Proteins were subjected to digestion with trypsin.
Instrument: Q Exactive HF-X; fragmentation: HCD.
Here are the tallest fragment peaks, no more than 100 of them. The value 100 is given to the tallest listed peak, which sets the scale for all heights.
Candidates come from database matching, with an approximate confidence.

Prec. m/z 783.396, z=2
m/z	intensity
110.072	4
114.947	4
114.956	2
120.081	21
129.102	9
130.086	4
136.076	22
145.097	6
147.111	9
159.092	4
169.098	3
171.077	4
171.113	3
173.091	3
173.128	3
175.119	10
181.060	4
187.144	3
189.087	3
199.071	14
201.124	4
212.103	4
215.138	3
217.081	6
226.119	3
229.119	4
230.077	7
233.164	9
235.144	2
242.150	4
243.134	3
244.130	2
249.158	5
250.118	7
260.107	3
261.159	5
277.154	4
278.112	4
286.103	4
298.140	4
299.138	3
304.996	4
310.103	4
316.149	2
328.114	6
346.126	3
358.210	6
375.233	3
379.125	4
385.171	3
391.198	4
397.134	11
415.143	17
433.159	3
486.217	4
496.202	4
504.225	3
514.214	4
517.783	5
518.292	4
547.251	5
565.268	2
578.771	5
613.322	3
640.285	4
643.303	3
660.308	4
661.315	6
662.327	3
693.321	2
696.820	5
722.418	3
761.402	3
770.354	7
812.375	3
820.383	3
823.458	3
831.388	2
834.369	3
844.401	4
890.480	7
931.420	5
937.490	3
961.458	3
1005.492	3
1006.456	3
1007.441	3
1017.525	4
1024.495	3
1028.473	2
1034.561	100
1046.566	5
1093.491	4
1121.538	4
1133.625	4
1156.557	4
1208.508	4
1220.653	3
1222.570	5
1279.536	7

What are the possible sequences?
ESESVPNTYALSLR
ID confidence: 99%

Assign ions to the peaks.
1034.561 y9; 136.076 immonium Y; 415.143 b4-H2O; 199.071 b2-H2O; 175.119 y1; 217.081 b2; 358.210 y3-NH3; 328.114 b3-H2O; 547.251 int(PNTYA); 517.783 y9(2+); 514.214 b5-H2O; 298.140 int(ESV-H2O); 1017.525 y9-NH3; 1133.625 y10; 1007.441 b9; 346.126 b3; 823.458 y7; 433.159 b4; 189.087 a2; 375.233 y3; 722.418 y6; 1220.653 y11; 316.149 int(ESV)

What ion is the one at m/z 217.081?
That's b2 at m/z 217.081, in other words the first 2 residues (ES), charge 1+.

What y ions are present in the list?
y1, y3, y6, y7, y9, y10 and y11.